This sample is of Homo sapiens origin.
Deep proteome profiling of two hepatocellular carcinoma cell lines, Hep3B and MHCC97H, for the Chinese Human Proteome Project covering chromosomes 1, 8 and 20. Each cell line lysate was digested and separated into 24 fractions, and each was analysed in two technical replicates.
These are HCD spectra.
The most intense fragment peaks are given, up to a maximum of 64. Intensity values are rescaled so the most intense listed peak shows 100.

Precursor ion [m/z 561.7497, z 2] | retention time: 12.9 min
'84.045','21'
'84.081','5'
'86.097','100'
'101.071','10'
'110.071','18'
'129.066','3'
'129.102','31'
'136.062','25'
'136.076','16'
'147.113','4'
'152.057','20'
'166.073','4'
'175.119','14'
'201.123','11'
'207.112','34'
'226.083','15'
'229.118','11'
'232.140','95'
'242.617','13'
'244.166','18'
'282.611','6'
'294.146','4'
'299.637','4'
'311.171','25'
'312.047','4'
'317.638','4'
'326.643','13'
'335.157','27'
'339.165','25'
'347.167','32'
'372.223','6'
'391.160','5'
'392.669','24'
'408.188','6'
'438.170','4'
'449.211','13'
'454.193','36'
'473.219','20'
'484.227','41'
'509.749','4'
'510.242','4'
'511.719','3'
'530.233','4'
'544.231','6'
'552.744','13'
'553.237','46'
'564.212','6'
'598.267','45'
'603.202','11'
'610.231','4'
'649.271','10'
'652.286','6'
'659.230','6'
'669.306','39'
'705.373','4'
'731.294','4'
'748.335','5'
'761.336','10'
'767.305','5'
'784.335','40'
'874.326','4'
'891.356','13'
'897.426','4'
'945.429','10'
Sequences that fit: {"[-17.0265]-QNLDANHDGR": 0.99}
Theoretical neutral mass: 1121.4850 Da; Mass error: -0.1 ppm; Explained intensity: 70%; Bond coverage: 8 of 9; Protein: Protein S100-A16 (S100A16, Q96FQ6); Protein positions: 64-73; Precursor neutral mass: 1121.485 Da; Residues whose order the peaks leave open: Q1-N2
Interpreted peaks: imm(L/I) = 86.097; y2 = 232.140; precursor-NH3²⁺ = 553.237; y5 = 598.267; y4 = 484.227; y7 = 784.335; y6 = 669.306; b4 = 454.193; y3 = 347.167; y6²⁺ = 335.157; a3 = 311.171; b3 = 339.165; y7²⁺ = 392.669; a1 = 84.045; imm(H) = 110.071; b2 = 226.083; y1 = 175.119; precursor-H2O²⁺ = 552.744; y6-NH3²⁺ = 326.643; y8²⁺ = 449.211; b8 = 891.356; int LD-CO = 201.123; int LD = 229.118; imm(Q) = 101.071; y6-NH3 = 652.286; y7-NH3 = 767.305; y8 = 897.426; y5²⁺ = 299.637; b8-NH3 = 874.326; int DANH = 438.170